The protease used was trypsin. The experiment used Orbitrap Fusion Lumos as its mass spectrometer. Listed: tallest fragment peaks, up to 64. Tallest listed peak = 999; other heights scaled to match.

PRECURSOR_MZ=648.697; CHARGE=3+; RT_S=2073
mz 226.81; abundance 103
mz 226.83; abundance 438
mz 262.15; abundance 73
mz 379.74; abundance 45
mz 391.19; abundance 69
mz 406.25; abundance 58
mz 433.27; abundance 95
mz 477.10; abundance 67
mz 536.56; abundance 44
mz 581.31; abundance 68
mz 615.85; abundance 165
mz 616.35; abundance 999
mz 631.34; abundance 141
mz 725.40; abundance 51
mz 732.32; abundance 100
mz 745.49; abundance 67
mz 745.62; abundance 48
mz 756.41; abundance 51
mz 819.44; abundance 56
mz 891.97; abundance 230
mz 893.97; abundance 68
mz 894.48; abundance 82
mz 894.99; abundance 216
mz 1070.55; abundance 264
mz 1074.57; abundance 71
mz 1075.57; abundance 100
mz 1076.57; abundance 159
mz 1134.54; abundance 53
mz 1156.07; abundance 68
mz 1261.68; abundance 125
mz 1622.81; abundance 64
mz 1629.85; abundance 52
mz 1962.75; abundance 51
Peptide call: [+304.2071]-QLHPK[+304.2071]PEDESR
Confidence: high
Alternatives: none in contention
Share of listed intensity explained: 15%
Bond coverage: 5 of 10
Observed mass: 1943.069 Da
Stretches of unproven order: L2-H3, P4-K5, P6-D8, S10-R11
Identified fragments: 262.15 [y2], 391.19 [y3], 433.27 [b1], 631.34 [y8++], 732.32 [y6], 756.41 [y10++], 1261.68 [y8]